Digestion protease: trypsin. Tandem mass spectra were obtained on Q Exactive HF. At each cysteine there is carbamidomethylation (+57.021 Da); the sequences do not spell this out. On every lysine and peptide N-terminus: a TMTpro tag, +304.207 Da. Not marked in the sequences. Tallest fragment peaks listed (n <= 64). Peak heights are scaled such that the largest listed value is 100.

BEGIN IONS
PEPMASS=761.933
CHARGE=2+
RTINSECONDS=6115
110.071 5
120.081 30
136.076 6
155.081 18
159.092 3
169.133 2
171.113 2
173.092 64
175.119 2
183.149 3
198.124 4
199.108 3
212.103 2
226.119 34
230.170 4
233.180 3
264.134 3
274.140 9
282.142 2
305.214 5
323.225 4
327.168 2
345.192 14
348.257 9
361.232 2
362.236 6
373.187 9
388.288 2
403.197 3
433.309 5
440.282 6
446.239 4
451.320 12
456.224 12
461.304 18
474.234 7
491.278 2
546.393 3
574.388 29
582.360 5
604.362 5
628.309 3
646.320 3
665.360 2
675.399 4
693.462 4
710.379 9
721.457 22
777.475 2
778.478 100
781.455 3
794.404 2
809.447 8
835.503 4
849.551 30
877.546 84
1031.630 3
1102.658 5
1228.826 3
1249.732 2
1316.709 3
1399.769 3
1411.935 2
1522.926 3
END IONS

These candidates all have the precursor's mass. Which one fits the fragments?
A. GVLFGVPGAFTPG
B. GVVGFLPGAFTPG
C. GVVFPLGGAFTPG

The peptide is GVLFGVPGAFTPG (A). Matches among the b and y ions: 12 for A, 9 for B and 7 for C.

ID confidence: confident
Peaks accounted for: 778.478 (b5), 877.546 (b6), 173.092 (y2), 226.119 (internal PGA), 120.081 (Imm-F), 849.551 (a6), 574.388 (b3), 721.457 (b4), 461.304 (b2), 155.081 (y2-H2O), 373.187 (internal PGAF), 274.140 (y3), 474.234 (y5-H2O), 362.236 (b1), 1102.658 (b9), 305.214 (cleaved tag), 433.309 (a2), 693.462 (a4), 628.309 (y7-H2O), 199.108 (internal TP), 1031.630 (b8), 646.320 (y7), 546.393 (a3), 403.197 (y4-H2O), 171.113 (internal TP-CO), 1249.732 (b10)